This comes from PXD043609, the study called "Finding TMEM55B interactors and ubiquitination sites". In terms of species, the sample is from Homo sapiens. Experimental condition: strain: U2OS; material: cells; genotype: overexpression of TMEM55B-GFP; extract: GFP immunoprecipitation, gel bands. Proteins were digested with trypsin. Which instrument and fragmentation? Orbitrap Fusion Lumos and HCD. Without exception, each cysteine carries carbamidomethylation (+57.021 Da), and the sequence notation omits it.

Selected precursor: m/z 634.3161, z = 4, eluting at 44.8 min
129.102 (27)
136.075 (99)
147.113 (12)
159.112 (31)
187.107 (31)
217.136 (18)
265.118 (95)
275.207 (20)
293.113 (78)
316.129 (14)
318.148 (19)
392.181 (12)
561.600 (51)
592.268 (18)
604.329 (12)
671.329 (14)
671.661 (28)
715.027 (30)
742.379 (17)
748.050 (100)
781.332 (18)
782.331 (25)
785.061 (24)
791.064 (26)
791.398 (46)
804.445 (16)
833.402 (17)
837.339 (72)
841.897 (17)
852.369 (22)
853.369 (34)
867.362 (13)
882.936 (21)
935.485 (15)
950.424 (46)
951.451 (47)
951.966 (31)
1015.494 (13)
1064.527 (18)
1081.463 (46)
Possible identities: {"YEVIQHVEEQSKEMTVEAEKK": "high, 99%"}
Calculated monoisotopic mass: 2533.2370 Da
Bond coverage: 12 of 20
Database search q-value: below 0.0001
Protein match: Ankyrin repeat and IBR domain-containing protein 1 (ANKIB1, Q9P2G1)
Protein positions: 568-588
Neutral mass: 2533.235 Da
Order not fixed by the main ion series: Q5-H6, E8-K12, T15-V16, E17-E19
Peak assignments:
748.050 y19+++
136.075 imm(Y)
265.118 a2
293.113 b2
791.398 y20+++ isotope
715.027 y18+++
129.102 y1-H2O
791.064 y20+++
882.936 y15++
275.207 y2
1064.527 y9
833.402 y14++
804.445 y7
935.485 y8
1015.494 y17++
604.329 y5
147.113 y1
392.181 b3